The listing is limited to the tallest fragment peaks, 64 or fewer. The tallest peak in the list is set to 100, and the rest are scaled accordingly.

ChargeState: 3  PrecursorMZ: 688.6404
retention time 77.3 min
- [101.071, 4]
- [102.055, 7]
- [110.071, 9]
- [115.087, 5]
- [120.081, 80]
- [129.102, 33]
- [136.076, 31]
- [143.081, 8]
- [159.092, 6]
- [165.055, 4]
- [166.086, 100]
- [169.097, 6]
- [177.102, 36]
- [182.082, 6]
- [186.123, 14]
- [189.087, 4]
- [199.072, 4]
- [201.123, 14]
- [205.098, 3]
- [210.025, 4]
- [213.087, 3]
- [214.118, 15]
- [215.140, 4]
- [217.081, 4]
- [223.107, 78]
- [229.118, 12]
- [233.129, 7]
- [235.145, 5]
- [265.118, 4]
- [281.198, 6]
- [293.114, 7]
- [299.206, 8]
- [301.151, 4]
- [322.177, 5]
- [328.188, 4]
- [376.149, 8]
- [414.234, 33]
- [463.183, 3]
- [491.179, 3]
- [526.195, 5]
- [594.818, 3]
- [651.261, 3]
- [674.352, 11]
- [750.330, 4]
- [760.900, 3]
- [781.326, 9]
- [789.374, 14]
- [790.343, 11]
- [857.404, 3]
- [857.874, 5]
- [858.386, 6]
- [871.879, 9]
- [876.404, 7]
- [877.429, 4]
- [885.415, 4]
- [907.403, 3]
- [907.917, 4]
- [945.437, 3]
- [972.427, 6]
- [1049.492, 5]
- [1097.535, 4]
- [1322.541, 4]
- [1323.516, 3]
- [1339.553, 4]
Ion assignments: {"y1": 166.09, "immonium F": 120.08, "y2": 223.11, "b4": 414.23, "immonium Y": 136.08, "b2": 186.12, "internal-LD-CO": 201.12, "b7": 789.37, "internal-LD": 229.12, "b14++": 790.34, "b6": 674.35, "b14-H2O++": 781.33, "b15++": 871.88, "b3": 299.21, "internal-DPY": 376.15, "immonium E": 102.06, "internal-EY": 293.11, "b8": 876.40, "b3-H2O": 281.20, "y8": 972.43, "b8-H2O": 858.39, "b2-NH3": 169.10, "y3": 322.18, "b12": 1322.54, "internal-EY-CO": 265.12, "internal-SE-H2O": 199.07, "internal-SE-CO": 189.09, "internal-SE": 217.08, "y2-H2O": 205.10, "y7": 857.40, "internal-PYDS": 463.18, "b9-H2O": 945.44, "internal-DPYD": 491.18, "internal-DP": 213.09}
Leading candidate: GKLDPYDSSEDDKEYVGF (confidence 99%)
Formula: C91H130N20O35
Theoretical neutral mass: 2062.9007 Da
Share of listed intensity explained: 71%
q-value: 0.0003
Order taken from the database: G1-K2, P5-Y6, S9-E10, K13-E14

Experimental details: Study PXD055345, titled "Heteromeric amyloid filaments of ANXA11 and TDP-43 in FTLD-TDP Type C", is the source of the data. The sample was taken from Homo sapiens. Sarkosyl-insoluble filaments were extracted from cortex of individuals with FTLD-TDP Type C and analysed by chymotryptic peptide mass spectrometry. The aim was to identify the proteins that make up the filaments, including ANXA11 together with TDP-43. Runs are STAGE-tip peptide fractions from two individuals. The sample: material: prefrontal cortex, sarkosyl-insoluble filament extract; clinical group: FTLD-TDP type C; extract: sarkosyl-insoluble, chymotrypsin digest; fraction: 1. Protease for the digest: chymotrypsin. The peptide ions were fragmented by HCD; the mass spectrometer was Q Exactive Plus.